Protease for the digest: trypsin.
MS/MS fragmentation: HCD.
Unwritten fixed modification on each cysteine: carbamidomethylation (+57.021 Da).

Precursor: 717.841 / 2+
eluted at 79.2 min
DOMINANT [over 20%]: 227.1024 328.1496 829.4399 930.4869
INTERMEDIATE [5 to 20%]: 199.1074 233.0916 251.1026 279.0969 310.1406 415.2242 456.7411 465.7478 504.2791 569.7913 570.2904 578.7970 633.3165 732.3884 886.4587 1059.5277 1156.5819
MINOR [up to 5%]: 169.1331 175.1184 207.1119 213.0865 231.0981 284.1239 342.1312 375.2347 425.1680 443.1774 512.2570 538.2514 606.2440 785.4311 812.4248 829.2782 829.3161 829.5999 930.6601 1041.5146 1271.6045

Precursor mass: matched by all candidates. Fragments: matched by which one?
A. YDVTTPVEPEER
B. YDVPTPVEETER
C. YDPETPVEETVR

Option: C; peptide: YDPETPVEETVR. Matching the b and y ions to the spectrum gives 5 for A, 5 for B and 15 for C.

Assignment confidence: 0.99
Fragment matches: 175.1184 = y_1 | 375.2347 = y_3 | 504.2791 = y_4 | 633.3165 = y_5 | 732.3884 = y_6 | 829.4399 = y_7 | 415.2242 = y_7^2+ | 930.4869 = y_8 | 465.7478 = y_8^2+ | 1059.5277 = y_9 | 1156.5819 = y_10 | 578.7970 = y_10^2+ | 1271.6045 = y_11 | 279.0969 = b_2 | 606.2440 = b_5 | 456.7411 = y_8-H2O^2+ | 1041.5146 = y_9-H2O | 569.7913 = y_10-H2O^2+ | 251.1026 = a_2 | 199.1074 = int(TP) | 213.0865 = int(DP) | 227.1024 = int(PE) | 231.0981 = int(ET) | 310.1406 = int(PET-H2O) | 328.1496 = int(PET) | 342.1312 = int(DPE) | 443.1774 = int(DPET) | 570.2904 = y_10-H2O^2+ 13C